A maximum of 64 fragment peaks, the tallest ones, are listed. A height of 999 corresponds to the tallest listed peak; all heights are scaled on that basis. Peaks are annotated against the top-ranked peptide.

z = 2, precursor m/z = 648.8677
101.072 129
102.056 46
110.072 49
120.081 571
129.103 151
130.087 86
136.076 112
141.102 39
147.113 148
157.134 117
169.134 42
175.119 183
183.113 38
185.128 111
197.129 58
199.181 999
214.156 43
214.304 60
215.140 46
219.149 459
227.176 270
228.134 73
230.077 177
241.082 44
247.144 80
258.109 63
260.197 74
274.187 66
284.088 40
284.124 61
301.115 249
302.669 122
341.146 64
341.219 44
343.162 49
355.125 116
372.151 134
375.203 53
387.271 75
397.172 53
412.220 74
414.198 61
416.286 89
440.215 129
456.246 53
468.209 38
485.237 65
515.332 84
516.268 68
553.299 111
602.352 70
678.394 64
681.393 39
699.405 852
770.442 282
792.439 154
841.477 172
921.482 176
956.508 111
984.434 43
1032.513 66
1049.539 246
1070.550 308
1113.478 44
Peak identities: none made
Putative peptide: no reliable match

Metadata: Recorded for this sample: organism: mouse gut metagenome; material: faeces. Proteolysis: trypsin. Spectra were recorded on Q Exactive HF using HCD fragmentation.